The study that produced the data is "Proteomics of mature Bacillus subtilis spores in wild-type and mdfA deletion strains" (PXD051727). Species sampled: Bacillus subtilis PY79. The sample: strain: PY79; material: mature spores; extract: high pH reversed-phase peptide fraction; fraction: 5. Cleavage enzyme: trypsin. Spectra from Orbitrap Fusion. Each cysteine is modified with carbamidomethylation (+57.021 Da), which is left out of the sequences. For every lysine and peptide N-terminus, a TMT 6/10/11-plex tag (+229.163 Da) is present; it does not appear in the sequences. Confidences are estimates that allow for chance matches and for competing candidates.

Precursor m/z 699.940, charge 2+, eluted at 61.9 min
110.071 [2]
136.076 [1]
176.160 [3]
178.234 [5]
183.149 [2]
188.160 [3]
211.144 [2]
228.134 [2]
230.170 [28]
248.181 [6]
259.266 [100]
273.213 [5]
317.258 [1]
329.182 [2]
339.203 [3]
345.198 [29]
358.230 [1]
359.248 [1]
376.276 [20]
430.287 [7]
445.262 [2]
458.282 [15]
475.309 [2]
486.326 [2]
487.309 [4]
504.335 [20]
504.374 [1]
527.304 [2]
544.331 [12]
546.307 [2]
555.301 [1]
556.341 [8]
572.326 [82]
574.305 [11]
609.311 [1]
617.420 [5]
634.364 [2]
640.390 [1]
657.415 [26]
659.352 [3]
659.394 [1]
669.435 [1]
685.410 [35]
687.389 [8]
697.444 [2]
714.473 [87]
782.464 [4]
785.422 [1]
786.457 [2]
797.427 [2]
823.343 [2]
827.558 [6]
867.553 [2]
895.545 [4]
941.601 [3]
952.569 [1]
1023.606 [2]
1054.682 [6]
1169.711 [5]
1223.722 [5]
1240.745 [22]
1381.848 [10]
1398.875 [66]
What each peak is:
mz,ion
376.276,y1 +K
504.335,y2 +Q
617.420,y3 +I
714.473,y4 +P
827.558,y5 +I
941.601,y6 +N
1054.682,y7 +L
345.198,b1 +D
458.282,b2 +L
572.326,b3 +N
685.410,b4 +I
782.464,b5 +P
895.545,b6 +I
1023.606,b7 +Q
359.248,y1-NH3
486.326,y2-H2O
487.309,y2-NH3
697.444,y4-NH3
555.301,b3-NH3
430.287,a2
544.331,a3
657.415,a4
867.553,a6
1398.875,prec
183.149,int(IP-CO)
211.144,int(IP)
228.134,int(LN)
339.203,int(PIQ)
230.170,intact tag
What it could be:
1. DLNIPIQK: secure, 99%
Molecular formula: C58[13C]8H113N13[15N]2O17; Matched intensity: 68%; Bond coverage: 7 of 7; From protein: Purine nucleoside phosphorylase 1 (punA, P46354); Protein positions: 172-179; Stretches of unproven order: none